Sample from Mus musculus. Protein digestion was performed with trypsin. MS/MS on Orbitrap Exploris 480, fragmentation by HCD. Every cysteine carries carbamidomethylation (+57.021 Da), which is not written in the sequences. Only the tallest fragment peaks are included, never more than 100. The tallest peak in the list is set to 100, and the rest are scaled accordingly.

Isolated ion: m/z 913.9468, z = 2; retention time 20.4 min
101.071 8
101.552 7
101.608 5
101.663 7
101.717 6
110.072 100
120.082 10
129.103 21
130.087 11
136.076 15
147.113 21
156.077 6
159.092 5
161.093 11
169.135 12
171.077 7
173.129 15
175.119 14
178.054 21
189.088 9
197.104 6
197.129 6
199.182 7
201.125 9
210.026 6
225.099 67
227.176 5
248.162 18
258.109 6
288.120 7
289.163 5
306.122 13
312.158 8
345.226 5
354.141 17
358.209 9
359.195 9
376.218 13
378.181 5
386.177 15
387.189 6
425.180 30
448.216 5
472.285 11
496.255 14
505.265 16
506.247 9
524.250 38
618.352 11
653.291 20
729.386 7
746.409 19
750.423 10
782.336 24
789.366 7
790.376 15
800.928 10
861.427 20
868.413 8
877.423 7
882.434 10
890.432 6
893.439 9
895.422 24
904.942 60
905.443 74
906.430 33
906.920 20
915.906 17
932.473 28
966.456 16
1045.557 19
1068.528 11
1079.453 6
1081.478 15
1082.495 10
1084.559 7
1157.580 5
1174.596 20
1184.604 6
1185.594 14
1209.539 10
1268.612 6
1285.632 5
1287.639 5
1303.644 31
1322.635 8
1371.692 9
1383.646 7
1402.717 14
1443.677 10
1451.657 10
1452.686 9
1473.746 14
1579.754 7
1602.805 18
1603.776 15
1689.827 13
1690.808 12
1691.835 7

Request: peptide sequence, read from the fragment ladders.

The precursor ion (m/z 913.9468, charge 2+) has a neutral mass of 1825.879 Da.

y ions read from the C-terminal end; the starting point is water plus a proton (19.018):
y1 147.113: +128.095 = K
y2 248.162: +101.049 = T
y3 376.218: +128.056 = Q
y4 505.265: +129.047 = E
y5 618.352: +113.087 = L/I
y6 746.409: +128.057 = Q
y7 861.427: +115.018 = D
y8 932.473: +71.046 = A
y9 1045.557: +113.084 = L/I
y10 1174.596: +129.039 = E
y11 1303.644: +129.048 = E
y12 1402.717: +99.073 = V
y13 1473.746: +71.029 = A
y14 1602.805: +129.059 = a mass that would fit E
y15 1689.827: +87.022 = S
Gap between the last y ion and the whole peptide (MH+): 137.06 = H

Reading from the N-terminal end, the b series starts at a proton (1.007):
b2 225.099: +224.092 = possibly H + S (order not shown)
b3 354.141: +129.042 = a mass that would fit E
b4 425.180: +71.039 = A
b5 524.250: +99.070 = V
b6 653.291: +129.041 = E
b7 782.336: +129.045 = E
b8 895.422: +113.086 = L/I
b9 966.456: +71.034 = A
b10 1081.478: +115.022 = D
b11 1209.539: +128.061 = Q
b12 1322.635: +113.096 = L/I
b14 1579.754: +257.119 = possibly A + W, or E + K, or E + Q (order not shown)
Final b -> MH+ less water: 229.12 = possibly Q + T (order not shown)

The steps fix HS<129.042>AVEELADQLEQTK, where a mass stands for residues that they leave open. Mass does not tell L from I, so L stands for either.

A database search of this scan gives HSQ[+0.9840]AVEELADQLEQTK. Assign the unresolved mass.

129.042: Q[+0.9840], 129.043 by calculation
The whole peptide comes to 1825.869 Da, against 1825.879 measured.

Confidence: firm
Peaks accounted for: 101.071 is imm(Q); 110.072 is imm(H); 129.103 is y_1-H2O; 130.087 is y_1-NH3; 147.113 is y_1; 197.104 is a_2; 225.099 is b_2; 248.162 is y_2; 258.109 is internal EQ; 288.120 is internal SQ[+0.9840]A; 354.141 is b_3; 358.209 is y_3-H2O; 359.195 is y_3-NH3; 376.218 is y_3; 387.189 is internal SQ[+0.9840]AV; 425.180 is b_4; 448.216 is b_8++; 496.255 is a_5; 505.265 is y_4; 506.247 is b_5-H2O; 524.250 is b_5; 618.352 is y_5; 653.291 is b_6; 729.386 is y_6-NH3; 746.409 is y_6; 782.336 is b_7; 790.376 is b_14++; 861.427 is y_7; 877.423 is b_8-H2O; 895.422 is b_8; 904.942 is precursor-H2O++; 905.443 is precursor-NH3++; 932.473 is y_8; 966.456 is b_9; 1045.557 is y_9; 1081.478 is b_10; 1157.580 is y_10-NH3; 1174.596 is y_10; 1209.539 is b_11; 1285.632 is y_11-H2O; 1303.644 is y_11; 1322.635 is b_12; 1402.717 is y_12; 1451.657 is b_13; 1473.746 is y_13; 1579.754 is b_14; 1602.805 is y_14; 1689.827 is y_15